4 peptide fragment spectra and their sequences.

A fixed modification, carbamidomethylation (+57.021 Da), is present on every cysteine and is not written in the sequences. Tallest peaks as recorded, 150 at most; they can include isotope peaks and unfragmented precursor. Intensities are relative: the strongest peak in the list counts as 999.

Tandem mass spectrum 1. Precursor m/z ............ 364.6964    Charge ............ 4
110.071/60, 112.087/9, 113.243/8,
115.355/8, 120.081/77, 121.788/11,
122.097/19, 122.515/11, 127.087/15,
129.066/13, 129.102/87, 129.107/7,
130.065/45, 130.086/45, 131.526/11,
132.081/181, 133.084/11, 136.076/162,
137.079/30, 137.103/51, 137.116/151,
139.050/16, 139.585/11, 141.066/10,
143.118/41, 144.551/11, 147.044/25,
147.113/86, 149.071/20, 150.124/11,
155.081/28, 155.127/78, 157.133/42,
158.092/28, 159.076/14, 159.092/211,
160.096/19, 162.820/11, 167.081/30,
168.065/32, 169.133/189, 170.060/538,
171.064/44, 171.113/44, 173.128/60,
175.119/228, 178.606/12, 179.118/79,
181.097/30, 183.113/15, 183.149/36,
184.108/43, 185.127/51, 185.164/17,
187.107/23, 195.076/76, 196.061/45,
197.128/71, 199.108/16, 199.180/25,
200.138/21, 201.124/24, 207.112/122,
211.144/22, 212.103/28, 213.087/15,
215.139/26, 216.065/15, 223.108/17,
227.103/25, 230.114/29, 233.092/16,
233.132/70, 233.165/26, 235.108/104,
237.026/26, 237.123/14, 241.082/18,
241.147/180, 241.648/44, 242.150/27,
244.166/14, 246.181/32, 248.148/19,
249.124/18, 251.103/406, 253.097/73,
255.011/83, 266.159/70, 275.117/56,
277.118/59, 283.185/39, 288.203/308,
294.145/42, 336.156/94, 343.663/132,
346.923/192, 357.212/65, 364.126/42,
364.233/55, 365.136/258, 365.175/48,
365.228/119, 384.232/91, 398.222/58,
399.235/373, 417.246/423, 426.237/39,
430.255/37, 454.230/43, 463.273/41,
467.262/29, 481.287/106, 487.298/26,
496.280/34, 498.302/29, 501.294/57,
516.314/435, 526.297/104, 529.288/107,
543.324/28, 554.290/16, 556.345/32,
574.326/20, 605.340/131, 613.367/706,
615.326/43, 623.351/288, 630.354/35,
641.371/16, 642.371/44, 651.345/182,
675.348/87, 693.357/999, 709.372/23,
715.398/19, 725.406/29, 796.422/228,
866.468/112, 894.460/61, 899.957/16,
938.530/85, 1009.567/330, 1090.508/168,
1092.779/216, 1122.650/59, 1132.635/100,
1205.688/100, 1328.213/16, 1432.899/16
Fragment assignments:
* 155.127 = y1
* 283.185 = y2
* 384.232 = y3
* 481.287 = y4
* 241.147 = y4++
* 715.398 = y6
* 938.530 = y8
* 1009.567 = y9
* 1122.650 = y10
* 137.116 = y1-H2O
* 266.159 = y2-NH3
* 184.108 = y3-NH3++
* 463.273 = y4-H2O
* 496.280 = y9-H2O++
* 1205.688 = y11-CH4SO
* 110.071 = Imm-H
* 159.092 = Imm-W
* 160.096 = Imm-W isotope
* 241.648 = y4++ isotope
* 242.150 = y4++ 2nd isotope
Leading candidate: WM[Oxidation]LAGR[Label:13C(6)15N(4)]PHPTQK[Label:13C(6)15N(2)]
Conf.: very likely
Calculated mass: 1454.7572 Da | Backbone bonds with an ion: 8 of 11 | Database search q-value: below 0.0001 | Order not shown by the fragments: W1-M2, G5-R6, P7-H8

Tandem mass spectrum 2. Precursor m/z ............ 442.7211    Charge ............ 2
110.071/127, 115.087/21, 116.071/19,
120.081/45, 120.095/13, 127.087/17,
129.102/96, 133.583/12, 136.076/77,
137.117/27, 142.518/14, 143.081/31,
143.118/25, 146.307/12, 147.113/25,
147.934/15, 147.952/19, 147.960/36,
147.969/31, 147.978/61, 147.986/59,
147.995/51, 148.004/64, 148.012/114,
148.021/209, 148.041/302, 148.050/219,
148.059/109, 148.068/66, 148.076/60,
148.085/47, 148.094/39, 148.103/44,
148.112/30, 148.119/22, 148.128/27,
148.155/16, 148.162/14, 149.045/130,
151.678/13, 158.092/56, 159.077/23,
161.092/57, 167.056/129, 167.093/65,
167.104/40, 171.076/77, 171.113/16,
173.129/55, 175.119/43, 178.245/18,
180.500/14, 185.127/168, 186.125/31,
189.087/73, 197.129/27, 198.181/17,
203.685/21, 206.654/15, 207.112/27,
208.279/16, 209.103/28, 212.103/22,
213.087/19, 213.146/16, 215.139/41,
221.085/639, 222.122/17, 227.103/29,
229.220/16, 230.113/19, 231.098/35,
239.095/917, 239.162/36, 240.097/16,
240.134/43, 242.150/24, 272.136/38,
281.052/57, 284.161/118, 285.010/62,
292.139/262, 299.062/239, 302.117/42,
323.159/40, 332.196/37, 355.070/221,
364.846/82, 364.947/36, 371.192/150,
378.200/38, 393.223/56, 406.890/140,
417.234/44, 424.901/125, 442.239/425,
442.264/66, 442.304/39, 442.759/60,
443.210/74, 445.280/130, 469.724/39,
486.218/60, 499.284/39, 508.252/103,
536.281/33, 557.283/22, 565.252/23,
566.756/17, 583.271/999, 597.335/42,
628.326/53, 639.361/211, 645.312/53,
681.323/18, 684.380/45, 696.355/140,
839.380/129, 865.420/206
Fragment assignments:
* 185.127 = y1
* 371.192 = y3
* 486.218 = y4
* 583.271 = y5
* 292.139 = y5++
* 696.355 = y6
* 189.087 = b2
* 171.076 = b2-H2O
* 284.161 = b3-H2O
* 161.092 = a2
Leading candidate: STLPDADR[Label:13C(6)15N(4)]
Conf.: near certain
Calculated mass: 883.4275 Da | Backbone bonds with an ion: 5 of 7 | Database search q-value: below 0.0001 | Order not shown by the fragments: S1-T2, A6-D7

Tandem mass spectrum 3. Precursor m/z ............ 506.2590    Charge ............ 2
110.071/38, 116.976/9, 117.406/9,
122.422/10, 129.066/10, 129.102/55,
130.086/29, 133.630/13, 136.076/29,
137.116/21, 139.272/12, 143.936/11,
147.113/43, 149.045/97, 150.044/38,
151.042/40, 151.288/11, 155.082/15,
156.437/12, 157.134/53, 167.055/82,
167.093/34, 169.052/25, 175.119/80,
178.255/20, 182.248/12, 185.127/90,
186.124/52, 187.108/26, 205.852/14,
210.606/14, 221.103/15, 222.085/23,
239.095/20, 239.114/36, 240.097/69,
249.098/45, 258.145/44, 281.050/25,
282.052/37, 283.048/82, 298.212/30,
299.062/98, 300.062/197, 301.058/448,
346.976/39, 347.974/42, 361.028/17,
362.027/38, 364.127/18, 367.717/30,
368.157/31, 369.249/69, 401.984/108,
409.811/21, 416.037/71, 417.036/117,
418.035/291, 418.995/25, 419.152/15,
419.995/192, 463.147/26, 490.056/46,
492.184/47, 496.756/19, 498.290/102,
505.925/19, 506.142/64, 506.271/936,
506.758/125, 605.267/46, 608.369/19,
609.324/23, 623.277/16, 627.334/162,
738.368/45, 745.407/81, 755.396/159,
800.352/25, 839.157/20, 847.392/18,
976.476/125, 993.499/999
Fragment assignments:
* 185.127 = y1
* 298.212 = y2
* 369.249 = y3
* 498.290 = y4
* 627.334 = y5
* 755.396 = y6
* 609.324 = y5-H2O
* 738.368 = y6-NH3
* 239.114 = b2-H2O
* 240.097 = b2-NH3
* 368.157 = b3-NH3
Leading candidate: QQQEEALR[Label:13C(6)15N(4)]
Conf.: near certain
Calculated mass: 1010.5020 Da | Backbone bonds with an ion: 6 of 7 | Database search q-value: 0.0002 | Order not shown by the fragments: none

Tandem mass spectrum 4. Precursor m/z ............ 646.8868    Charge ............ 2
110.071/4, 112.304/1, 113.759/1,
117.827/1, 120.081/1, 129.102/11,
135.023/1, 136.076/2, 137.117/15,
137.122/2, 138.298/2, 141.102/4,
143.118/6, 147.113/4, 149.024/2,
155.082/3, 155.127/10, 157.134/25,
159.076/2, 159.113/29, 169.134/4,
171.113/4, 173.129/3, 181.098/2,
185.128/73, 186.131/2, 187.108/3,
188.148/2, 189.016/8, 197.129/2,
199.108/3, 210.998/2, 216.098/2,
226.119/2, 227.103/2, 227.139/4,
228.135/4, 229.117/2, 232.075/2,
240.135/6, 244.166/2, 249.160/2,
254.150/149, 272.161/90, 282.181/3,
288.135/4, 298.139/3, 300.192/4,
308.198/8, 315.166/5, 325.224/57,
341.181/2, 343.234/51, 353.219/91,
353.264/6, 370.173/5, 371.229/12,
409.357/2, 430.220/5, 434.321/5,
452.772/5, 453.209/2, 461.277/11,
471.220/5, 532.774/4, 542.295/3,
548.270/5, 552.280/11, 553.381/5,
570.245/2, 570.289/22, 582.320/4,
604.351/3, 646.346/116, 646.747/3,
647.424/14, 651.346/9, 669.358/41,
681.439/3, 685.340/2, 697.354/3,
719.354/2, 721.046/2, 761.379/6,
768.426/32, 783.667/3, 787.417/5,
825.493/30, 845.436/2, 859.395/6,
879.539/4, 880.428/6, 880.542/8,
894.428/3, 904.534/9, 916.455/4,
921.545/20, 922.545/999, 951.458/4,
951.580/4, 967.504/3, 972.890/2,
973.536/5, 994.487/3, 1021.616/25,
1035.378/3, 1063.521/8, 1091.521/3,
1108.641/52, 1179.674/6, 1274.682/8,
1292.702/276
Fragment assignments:
* 155.127 = y1
* 353.264 = y3
* 553.381 = y5
* 681.439 = y6
* 825.493 = y8
* 922.545 = y9
* 1021.616 = y10
* 1108.641 = y11
* 1179.674 = y12
* 185.128 = b2
* 272.161 = b3
* 371.229 = b4
* 137.117 = y1-H2O
* 434.321 = y4-H2O
* 904.534 = y9-H2O
* 452.772 = y9-H2O++
* 254.150 = b3-H2O
* 353.219 = b4-H2O
* 157.134 = a2
* 244.166 = a3
* 343.234 = a4
* 155.082 = internal-PG
* 159.076 = internal-AS
* 159.113 = internal-SV-CO
* 169.134 = internal-VP-CO
* 187.108 = internal-SV
* 197.129 = internal-VP
* 216.098 = internal-SQ
* 282.181 = internal-TVV-H2O
* 300.192 = internal-TVV
* 341.181 = internal-SVPG
* 370.173 = internal-PGSQ
* 471.220 = internal-PGSQT
* 570.289 = internal-PGSQTV
* 186.131 = b2 isotope
Leading candidate: LASVPGSQTVVVK[Label:13C(6)15N(2)]
Conf.: very likely
Calculated mass: 1291.7591 Da | Backbone bonds with an ion: 9 of 12 | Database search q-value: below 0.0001 | Order not shown by the fragments: G6-S7, T9-V10

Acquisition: The sample comes from Homo sapiens. The study identifies proteins that interact with PD-1 in Jurkat T cells expressing Twin-Strep-tagged PD-1 after contact with SILAC heavy-labelled Raji B cells, expressing or lacking PD-L1, that present the superantigen SEE. Cells were analysed before stimulation and after 2 min of stimulation, in three independent replicates. Protease for the digest: trypsin. Measurements were performed with Orbitrap Fusion Lumos as the instrument. Peaks come from MaxQuant's processed lists, in which most multiply charged fragments are given as 1+.